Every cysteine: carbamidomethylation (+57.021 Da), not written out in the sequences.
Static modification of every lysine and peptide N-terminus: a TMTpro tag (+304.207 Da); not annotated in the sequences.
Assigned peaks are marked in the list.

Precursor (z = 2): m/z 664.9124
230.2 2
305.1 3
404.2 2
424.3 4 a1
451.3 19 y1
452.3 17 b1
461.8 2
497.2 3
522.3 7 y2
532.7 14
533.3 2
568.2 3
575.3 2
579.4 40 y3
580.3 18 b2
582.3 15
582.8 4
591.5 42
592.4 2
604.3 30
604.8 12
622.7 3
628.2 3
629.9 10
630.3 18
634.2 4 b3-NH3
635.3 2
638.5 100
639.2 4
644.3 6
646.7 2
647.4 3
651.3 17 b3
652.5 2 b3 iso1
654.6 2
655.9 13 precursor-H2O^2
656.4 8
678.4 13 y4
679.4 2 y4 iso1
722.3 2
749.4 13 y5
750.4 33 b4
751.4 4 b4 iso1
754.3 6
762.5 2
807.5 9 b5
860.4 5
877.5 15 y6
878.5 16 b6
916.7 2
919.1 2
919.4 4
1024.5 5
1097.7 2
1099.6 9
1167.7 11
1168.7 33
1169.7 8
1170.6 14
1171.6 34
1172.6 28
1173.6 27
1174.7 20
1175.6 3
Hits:
- FQAVGAK 0.99
PTMs: only the fixed ones
Theoretical neutral mass: 1327.8109 Da
Error: -0.5 ppm
Explained intensity: 32%
Bonds covered: 6 of 6
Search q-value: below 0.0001
From protein: ATP-dependent zinc metalloprotease FtsH (ftsH, A0ABY3WJ13)
Precursor neutral mass: 1327.810 Da
Stretches of unproven order: none

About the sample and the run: Source organism: Streptomyces formicae. The sample: material: whole-cell biomass; medium: SFM agar; time: 5 days growth. Proteins were cut into peptides with trypsin. Fragmentation by CID; spectra measured on Orbitrap Eclipse. Fragments were measured at unit resolution, so match them within 0.5 m/z.